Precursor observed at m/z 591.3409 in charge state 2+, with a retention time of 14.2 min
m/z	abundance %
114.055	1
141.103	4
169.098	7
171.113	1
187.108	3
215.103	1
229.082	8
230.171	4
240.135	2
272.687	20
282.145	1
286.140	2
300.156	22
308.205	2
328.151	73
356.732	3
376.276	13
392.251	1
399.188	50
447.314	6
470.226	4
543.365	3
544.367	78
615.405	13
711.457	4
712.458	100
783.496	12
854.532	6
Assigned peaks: b1 = 114.055, internal-AP-CO = 141.103, internal-AP = 169.098, internal-VA = 171.113, internal-DV-CO = 187.108, internal-DV = 215.103, b2 = 229.082, cleaved tag = 230.171, internal-AAP = 240.135, internal-DVA = 286.140, a3 = 300.156, b3 = 328.151, y5++ = 356.732, y1 = 376.276, y6++ = 392.251, b4 = 399.188, y2 = 447.314, b5 = 470.226, y3 = 544.367, y4 = 615.405, y5 = 712.458, y6 = 783.496, y7 = 854.532
Candidates, best first:
* (+42.01)-ADVAAPAPAK(+229.16)	very strong
PTMs: acetylation on the N-terminus and a TMT 6/10/11-plex tag on K10 | Molecular formula: C50[13C]4H89N12[15N]O16 | Calculated mass: 1180.6655 Da | Precursor mass error: +1.5 ppm | Matched intensity: 93% | Bond coverage: 9 of 9 | Protein's organism: Chlamydomonas reinhardtii

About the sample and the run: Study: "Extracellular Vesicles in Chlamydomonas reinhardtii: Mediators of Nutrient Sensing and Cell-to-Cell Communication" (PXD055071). Biological source: Chlamydomonas reinhardtii. Sample conditions: material: extracellular vesicles from culture medium. Protease used: trypsin. Setup: Orbitrap Fusion, HCD.